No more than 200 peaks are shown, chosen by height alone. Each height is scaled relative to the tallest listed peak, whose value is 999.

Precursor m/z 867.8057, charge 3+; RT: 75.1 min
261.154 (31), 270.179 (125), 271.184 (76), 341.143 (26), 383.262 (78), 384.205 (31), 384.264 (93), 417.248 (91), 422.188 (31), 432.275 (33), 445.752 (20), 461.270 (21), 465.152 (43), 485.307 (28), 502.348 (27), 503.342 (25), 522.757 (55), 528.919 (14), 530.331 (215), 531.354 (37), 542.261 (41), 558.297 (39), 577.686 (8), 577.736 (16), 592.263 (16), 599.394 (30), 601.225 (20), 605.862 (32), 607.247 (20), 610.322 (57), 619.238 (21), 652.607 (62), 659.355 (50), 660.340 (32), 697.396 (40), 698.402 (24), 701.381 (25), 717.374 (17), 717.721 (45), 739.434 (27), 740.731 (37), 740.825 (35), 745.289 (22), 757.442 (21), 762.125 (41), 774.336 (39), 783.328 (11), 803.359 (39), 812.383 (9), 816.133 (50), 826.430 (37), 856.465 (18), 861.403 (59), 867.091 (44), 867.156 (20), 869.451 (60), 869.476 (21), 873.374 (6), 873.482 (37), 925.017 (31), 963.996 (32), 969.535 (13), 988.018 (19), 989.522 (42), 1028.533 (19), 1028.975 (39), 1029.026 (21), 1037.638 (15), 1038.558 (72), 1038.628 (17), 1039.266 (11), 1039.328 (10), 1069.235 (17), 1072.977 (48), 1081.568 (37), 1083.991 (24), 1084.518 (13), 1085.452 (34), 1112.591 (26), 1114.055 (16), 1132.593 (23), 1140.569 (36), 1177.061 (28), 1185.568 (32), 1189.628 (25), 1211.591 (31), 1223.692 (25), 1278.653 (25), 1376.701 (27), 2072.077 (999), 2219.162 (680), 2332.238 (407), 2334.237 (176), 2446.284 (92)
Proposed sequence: GVILFPETQLKPYFNDGSVIHVK
Confidence: fairly confident
PTMs: none
Precursor error: -1.9 ppm
Matched intensity: 48%
Neutral mass: 2600.395 Da
Stretches of unproven order: G1-I3, E7-P12, F14-D16, G17-I20, H21-K23
Ion assignments: 270.179 is b3, 383.262 is b4, 530.331 is b5, 558.297 is y10 2+, 739.434 is y7, 988.018 is y17 2+, 1081.568 is b10-NH3, 1278.653 is y11, 2072.077 is y18, 2219.162 is b20, 2332.238 is y20

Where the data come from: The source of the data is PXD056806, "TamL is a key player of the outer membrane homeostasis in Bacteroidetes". Biological source: Flavobacterium johnsoniae. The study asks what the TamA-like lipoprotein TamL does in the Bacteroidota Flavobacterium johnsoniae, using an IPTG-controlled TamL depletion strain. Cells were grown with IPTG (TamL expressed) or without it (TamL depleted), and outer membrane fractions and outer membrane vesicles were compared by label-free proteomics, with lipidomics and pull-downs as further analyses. Experimental condition: medium: CYE medium. Enzyme used for proteolysis: trypsin. Instrument = timsTOF Pro.